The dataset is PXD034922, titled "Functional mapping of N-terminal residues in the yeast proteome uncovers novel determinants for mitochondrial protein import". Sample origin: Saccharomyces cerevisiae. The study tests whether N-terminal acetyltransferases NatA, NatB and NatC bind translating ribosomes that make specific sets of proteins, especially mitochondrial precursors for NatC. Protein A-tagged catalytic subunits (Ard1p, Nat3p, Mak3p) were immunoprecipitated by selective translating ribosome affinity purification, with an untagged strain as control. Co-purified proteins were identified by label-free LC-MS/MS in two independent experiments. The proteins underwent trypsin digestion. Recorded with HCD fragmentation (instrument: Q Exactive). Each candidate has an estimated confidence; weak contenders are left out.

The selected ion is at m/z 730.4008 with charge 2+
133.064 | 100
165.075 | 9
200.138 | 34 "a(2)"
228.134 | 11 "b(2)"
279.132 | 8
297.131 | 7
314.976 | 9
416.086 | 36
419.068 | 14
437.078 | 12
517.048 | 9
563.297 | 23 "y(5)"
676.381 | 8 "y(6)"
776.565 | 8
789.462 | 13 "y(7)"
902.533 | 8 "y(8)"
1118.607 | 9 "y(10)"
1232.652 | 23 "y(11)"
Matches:
#1 NINTDILIGMLSR 99%
Mods: none
Calculated mass: 1458.7864 Da
Matched intensity: 37%
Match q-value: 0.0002
Observed mass: 1458.787 Da
Order not shown by the fragments: N1-I2, T4-D5, G9-R13